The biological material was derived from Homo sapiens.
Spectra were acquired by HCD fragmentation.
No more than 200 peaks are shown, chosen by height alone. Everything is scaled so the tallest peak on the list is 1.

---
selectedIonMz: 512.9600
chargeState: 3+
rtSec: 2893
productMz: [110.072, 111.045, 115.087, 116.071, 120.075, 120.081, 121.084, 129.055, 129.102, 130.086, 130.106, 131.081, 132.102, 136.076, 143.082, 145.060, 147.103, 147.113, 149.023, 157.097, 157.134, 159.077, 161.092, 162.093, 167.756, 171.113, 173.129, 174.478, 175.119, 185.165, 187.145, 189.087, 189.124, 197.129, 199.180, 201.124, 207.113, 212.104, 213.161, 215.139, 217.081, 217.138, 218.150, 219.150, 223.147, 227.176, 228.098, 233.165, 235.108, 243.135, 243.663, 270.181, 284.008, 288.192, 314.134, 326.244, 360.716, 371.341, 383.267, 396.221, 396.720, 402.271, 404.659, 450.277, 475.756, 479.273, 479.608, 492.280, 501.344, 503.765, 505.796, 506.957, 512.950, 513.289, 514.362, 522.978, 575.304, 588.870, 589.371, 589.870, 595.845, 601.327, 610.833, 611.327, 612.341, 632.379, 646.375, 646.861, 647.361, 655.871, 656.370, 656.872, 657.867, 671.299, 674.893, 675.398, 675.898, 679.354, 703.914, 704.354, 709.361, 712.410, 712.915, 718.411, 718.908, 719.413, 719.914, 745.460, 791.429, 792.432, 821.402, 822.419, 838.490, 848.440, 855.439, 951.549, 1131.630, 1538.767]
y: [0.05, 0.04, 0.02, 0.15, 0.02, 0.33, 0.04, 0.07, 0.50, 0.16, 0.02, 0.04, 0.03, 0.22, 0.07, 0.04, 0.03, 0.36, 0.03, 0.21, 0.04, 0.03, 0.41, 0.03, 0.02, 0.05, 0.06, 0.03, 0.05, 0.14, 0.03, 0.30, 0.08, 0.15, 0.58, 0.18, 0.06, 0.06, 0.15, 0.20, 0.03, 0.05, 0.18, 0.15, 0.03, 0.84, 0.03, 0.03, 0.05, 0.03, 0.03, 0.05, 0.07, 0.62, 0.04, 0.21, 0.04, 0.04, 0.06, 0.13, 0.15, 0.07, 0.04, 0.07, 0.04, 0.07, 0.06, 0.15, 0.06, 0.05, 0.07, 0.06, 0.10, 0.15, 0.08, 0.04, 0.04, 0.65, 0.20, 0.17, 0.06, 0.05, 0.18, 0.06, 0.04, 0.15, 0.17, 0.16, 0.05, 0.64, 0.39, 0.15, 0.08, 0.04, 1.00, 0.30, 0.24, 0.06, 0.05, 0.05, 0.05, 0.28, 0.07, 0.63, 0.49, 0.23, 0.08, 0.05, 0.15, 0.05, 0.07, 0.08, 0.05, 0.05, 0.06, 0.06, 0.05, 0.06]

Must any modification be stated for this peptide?
Negative.

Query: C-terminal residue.
K, lysine.

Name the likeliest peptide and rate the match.
#1 TSGDFRKLMVALAK (high)

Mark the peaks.
imm. F at 120.081, imm. F 13C at 121.084, y1-H2O at 129.102, y1-NH3 at 130.086, y1-H2O 13C at 130.106, y1 at 147.113, a2 at 161.092, a2 13C at 162.093, b2 at 189.087, y2-NH3 at 201.124, y2 at 218.150, b3-H2O at 228.098, y4 at 402.271, y13+++ at 479.273, y13+++ 13C at 479.608, y5 at 501.344, precursor-H2O+++ at 506.957, y10++ at 588.870, y10++ 13C at 589.371, y10++ 13C2 at 589.870, y6 at 632.379, y11++ at 646.375, y12++ at 674.893, y12++ 13C at 675.398, y12++ 13C2 at 675.898, y13++ at 718.411, y13++ 13C at 718.908, y13++ 13C2 at 719.413, y13++ 13C3 at 719.914, y7 at 745.460